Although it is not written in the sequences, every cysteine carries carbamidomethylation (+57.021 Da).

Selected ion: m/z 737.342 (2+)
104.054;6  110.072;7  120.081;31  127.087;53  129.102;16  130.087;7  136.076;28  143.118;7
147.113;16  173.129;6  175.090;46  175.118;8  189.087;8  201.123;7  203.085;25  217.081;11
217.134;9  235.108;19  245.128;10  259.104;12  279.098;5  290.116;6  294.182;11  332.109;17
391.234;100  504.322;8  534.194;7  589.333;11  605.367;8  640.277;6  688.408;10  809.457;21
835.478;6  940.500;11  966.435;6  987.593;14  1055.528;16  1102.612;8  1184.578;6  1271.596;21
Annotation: 147.113 is y1 +K, 294.182 is y2 +F, 391.234 is y3 +P, 504.322 is y4 +I, 605.367 is y5 +T, 809.457 is y7 +GF, 940.500 is y8 +M, 1055.528 is y9 +D, 1184.578 is y10 +E, 1271.596 is y11 +S, 203.085 is b2 +AM, 290.116 is b3 +S, 534.194 is b5 +ED, 129.102 is y1-H2O, 130.087 is y1-NH3, 175.090 is a2, 189.087 is SE-CO internal, 217.081 is SE internal, 217.134 is PF-CO internal, 245.128 is PF internal, 332.109 is SED internal, 104.054 is imm M, 120.081 is imm F
Sequence: AMSEDMGFTIPFK (very strong)
Theoretical neutral mass: 1472.6680 Da; Cleavages seen: 10 of 12; Residues the ladder does not order: A1-M2, G7-F8

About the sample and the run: Proteolysis was carried out with trypsin.